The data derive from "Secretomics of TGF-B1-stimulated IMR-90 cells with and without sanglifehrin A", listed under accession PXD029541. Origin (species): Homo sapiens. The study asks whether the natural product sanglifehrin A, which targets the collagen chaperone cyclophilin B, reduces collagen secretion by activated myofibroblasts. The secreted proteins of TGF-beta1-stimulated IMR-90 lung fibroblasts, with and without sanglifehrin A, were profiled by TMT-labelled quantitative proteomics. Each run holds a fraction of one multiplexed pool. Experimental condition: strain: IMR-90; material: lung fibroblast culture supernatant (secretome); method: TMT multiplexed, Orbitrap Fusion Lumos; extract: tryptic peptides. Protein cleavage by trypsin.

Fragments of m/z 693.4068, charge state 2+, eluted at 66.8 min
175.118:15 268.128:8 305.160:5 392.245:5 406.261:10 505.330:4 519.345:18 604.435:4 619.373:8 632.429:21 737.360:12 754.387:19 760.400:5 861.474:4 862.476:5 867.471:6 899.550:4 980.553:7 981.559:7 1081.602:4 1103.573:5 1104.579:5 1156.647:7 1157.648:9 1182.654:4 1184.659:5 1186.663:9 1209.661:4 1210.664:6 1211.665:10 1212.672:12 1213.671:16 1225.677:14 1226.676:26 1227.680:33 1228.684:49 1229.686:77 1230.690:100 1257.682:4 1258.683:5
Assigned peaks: 175.118 y1 +R | 754.387 y6 | 867.471 y7 +I | 980.553 y8 +L | 406.261 b1 +(tmtpro)-T | 519.345 b2 +L | 632.429 b3 +I | 305.160 y2-NH3 | 737.360 y6-NH3 | 899.550 b6-H2O | 604.435 a3 | 981.559 y8 13C
Peptide call: (tmtpro)-TLIPSTFFR (prob. 0.99)
Formula: C60[13C]7H105N13[15N]2O16
Matched intensity: 22%
Bonds covered: 4 of 8
Protein's organism: Homo sapiens
Order not fixed by the main ion series: P4-F8